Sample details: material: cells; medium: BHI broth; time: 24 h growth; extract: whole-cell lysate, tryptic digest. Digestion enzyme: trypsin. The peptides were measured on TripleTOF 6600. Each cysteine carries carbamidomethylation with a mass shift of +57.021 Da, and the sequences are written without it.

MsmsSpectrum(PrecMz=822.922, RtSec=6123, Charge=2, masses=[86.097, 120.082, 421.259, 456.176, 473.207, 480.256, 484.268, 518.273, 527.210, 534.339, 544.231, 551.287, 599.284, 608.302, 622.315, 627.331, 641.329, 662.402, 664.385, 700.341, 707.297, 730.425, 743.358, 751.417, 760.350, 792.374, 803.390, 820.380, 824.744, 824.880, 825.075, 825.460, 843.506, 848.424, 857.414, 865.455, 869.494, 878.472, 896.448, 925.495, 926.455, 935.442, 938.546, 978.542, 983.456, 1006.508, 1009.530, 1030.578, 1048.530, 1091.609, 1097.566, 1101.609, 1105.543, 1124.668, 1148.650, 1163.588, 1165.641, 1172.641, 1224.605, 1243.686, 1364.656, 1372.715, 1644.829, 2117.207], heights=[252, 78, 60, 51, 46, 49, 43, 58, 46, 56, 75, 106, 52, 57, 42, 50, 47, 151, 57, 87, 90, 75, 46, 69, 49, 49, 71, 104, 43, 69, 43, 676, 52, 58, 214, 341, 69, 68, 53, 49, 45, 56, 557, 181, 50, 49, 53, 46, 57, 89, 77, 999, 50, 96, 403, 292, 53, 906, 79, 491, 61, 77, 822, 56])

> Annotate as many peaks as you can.
1101.609 (y8), 1172.641 (y9), 1644.829 (parent), 825.460 (y6), 938.546 (y7), 1243.686 (y10), 86.097 (Imm-L/I), 662.402 (y5), 820.380 (b8), 707.297 (b7), 1224.605 (b11), 120.082 (Imm-F), 1372.715 (y11), 544.231 (b6), 421.259 (y3), 534.339 (y4), 456.176 (b5-17), 983.456 (b9), 527.210 (b6-17), 473.207 (b5)

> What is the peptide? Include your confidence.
{"ASNEAAYLYQLFVR": 0.99}

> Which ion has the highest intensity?
m/z 1101.609 represents y8, namely the last 8 residues (YLYQLFVR), charge 1+.

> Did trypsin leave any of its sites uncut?
Missed cleavages: none.

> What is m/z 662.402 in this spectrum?
The peak at m/z 662.402 is y5: the last 5 residues (QLFVR), charge 1+.

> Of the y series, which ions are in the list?
y3, y4, y5, y6, y7, y8, y9, y10 and y11.